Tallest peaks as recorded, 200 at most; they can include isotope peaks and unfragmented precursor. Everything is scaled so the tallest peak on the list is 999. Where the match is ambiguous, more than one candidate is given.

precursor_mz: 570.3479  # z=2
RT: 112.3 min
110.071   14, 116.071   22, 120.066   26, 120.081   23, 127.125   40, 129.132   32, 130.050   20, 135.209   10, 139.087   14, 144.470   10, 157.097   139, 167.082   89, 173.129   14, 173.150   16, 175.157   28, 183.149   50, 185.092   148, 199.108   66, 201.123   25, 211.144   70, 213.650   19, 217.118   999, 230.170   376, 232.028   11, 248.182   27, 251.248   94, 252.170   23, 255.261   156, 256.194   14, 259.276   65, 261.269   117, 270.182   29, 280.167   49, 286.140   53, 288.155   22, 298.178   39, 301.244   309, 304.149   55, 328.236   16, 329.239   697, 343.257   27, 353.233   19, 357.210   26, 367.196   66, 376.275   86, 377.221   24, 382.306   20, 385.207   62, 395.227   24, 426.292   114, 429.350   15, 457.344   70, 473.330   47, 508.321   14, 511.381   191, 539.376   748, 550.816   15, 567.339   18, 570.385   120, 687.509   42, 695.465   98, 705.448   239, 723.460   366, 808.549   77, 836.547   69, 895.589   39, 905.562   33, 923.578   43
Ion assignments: y1 120.066, y2 217.118, y3 304.149, b1 329.239, b2 426.292, b3 539.376, b5 723.460, b6 836.547, b7 923.578, y2-H2O 199.108, y3-H2O 286.140, b5-H2O 705.448, b7-H2O 905.562, a1 301.244, a3 511.381, a5 695.465, a6 808.549, int(PS-CO) 157.097, int(PS-H2O) 167.082, int(SL-CO) 173.129, int(PL-CO) 183.149, int(PS) 185.092, int(SL) 201.123, int(PL) 211.144, int(LPS-H2O) 280.167, int(SLS) 288.155, int(LPS) 298.178, int(PSLS) 385.207, int(PLPS) 395.227, cleaved tag 230.170, tag reporter 127.125, tag reporter 129.132
ID: (tmt)-VPLPSLSPT
Certainty: 0.99
Calculated monoisotopic mass: 1138.6801 Da; Bond coverage: 7 of 8; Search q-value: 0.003; Protein match: Dihydrolipoyllysine-residue acetyltransferase component of pyruvate dehydrogenase complex, mitochondrial (Dlat, Q8BMF4); Observed mass: 1138.681 Da; Stretches of unproven order: P4-S5

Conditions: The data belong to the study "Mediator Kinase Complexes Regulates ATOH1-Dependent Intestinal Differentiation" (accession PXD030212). Derived from Mus musculus. Sample details: material: small intestinal organoids. Proteins were digested with trypsin. Measurements were performed with Orbitrap Exploris 480 as the instrument.